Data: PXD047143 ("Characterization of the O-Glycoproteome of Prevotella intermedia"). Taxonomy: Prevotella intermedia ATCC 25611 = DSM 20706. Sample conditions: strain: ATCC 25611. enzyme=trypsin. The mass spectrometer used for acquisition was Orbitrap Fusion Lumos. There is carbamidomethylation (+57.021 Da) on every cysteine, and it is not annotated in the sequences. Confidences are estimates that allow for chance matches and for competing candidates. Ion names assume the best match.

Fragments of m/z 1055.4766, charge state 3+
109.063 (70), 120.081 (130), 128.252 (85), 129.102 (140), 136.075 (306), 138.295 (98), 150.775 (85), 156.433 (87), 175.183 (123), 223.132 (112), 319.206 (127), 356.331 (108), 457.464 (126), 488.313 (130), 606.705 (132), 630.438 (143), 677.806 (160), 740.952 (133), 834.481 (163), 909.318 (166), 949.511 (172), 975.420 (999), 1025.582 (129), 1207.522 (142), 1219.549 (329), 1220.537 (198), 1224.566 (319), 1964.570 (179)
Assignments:
  834.481 y7
  949.511 y8 +D
  1224.566 y10 +CD
  975.420 b8
  1219.549 b10 +PF
  120.081 Imm-F
  136.075 Imm-Y
Best hit: IDRNETMDPFYGTGNDICDDFKEALAR isolated at M+1 [about even, 50%]; else IDRNETMDPFYGTGDDICDDFKEALAR [less likely, 10%]; else anything else [about even, 40%]